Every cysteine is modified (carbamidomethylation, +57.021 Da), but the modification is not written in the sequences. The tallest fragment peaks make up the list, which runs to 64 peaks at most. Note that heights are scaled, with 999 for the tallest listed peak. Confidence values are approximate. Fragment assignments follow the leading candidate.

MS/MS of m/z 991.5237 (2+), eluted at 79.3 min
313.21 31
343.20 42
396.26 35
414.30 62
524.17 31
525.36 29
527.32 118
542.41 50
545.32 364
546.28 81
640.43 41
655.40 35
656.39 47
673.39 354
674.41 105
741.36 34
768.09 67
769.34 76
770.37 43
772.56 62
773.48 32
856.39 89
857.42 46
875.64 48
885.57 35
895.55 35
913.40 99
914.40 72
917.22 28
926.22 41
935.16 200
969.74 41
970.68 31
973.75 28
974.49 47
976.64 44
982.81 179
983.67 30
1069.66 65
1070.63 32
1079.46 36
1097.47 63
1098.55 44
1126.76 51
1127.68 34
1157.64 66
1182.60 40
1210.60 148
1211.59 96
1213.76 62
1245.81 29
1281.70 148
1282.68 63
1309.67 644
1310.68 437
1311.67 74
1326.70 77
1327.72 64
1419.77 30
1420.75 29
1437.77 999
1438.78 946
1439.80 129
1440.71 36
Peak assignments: y5 = 545.32, y6 +K = 673.39, y7 +V = 772.56, y8 +L = 885.57, y10 +PS = 1069.66, y11 +G = 1126.76, y12 +S = 1213.76, b5 = 640.43, b6 +E = 769.34, b7 +S = 856.39, b8 +G = 913.40, b10 +PS = 1097.47, b11 +L = 1210.60, b12 +V = 1309.67, b13 +K = 1437.77, y3-18 = 343.20, y5-18 = 527.32, y6-18 = 655.40, y6-17 = 656.39, b8-18 = 895.55, b10-18 = 1079.46, b13-18 = 1419.77, a6 = 741.36, a11 = 1182.60, a12 = 1281.70, p-18^2 = 982.81, y5 isotope = 546.28, y6 isotope = 674.41, b6 isotope = 770.37, y7 isotope = 773.48, b7 isotope = 857.42, b8 isotope = 914.40, y10 isotope = 1070.63, b10 isotope = 1098.55, y11 isotope = 1127.68, b11 isotope = 1211.59, b12 isotope = 1310.68, b13 isotope = 1438.78
Possible identities:
  (+42.01)-EVQLQESGPSLVKPSQTL - 99%
Molecular formula: C86H144N22O31
Matched intensity: 81%
Cleavages seen: 8 of 17
Residues whose order the peaks leave open: E1-Q5, P9-S10, P14-L18

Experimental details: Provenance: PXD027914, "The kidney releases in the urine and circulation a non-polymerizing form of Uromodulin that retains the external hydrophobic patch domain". The sample was sourced from Homo sapiens. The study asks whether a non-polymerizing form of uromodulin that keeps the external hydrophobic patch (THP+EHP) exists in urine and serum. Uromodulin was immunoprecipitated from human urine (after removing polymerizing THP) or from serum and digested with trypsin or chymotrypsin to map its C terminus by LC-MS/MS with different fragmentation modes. Sample conditions: method: Orbitrap Fusion Lumos, chymotrypsin digest, CID. Digestion enzyme: chymotrypsin. The peptide ions were fragmented by CID. Expect fragment mass errors of up to 0.5 m/z.